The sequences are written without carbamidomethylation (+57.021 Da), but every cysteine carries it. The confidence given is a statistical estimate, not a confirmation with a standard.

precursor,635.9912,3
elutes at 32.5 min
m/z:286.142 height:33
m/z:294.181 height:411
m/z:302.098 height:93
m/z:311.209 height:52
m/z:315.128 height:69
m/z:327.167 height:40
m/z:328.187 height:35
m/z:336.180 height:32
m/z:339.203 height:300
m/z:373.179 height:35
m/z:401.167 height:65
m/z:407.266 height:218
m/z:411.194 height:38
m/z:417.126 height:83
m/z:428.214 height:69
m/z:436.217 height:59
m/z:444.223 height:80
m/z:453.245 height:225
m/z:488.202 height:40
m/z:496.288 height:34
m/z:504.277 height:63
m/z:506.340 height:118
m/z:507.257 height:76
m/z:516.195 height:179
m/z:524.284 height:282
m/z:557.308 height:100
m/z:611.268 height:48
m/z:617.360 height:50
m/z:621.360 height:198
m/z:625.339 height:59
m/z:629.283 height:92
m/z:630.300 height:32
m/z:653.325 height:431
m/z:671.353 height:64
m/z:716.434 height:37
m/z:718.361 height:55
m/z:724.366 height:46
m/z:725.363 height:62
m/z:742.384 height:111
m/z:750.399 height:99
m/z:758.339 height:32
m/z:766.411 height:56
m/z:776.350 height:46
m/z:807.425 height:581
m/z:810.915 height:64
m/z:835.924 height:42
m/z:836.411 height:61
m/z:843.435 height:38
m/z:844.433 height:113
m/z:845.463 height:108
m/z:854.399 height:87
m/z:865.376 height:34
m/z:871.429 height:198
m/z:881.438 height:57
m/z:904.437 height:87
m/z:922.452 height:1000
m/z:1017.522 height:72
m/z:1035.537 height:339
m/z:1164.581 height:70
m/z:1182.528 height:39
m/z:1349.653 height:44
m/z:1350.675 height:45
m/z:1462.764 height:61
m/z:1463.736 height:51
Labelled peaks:
- 294.181: y2+ +FK
- 407.266: y3+ +I
- 506.340: y4+ +V
- 621.360: y5+ +D
- 750.399: y6+ +E
- 807.425: y7+ +G
- 922.452: y8+ +D
- 1035.537: y9+ +I
- 1164.581: y10+ +E
- 1349.653: y12+ +NA
- 844.433: y15++ +PQI
- 444.223: b4+
- 557.308: b5+ +I
- 671.353: b6+ +N
- 742.384: b7+ +A
- 871.429: b8+ +E
- 904.437: y8-H2O+
- 1017.522: y9-H2O+
- 835.924: y15-NH3++
- 725.363: b7-NH3+
- 854.399: b8-NH3+
- 843.435: a8+
- 286.142: int. IDG
- 302.098: int. DGE
- 315.128: int. NAE
- 328.187: int. DVI
- 339.203: int. PQI
- 401.167: int. GEDV
- 417.126: int. DGED
- 428.214: int. INAE
- 453.245: int. PQIN
- 524.284: int. PQINA
- 653.325: int. PQINAE
Assignment: AFPQINAEIDGEDVIFK
Confidence in the match: almost certain
Intensity explained: 77%
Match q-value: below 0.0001
Order not fixed by the main ion series: A1-F2, P3-Q4, F16-K17

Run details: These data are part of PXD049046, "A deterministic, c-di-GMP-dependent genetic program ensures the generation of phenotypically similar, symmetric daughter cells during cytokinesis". Sampled organism(s): Myxococcus xanthus. Proteins were subjected to digestion with trypsin. Run on Orbitrap Exploris 480, fragmented with HCD.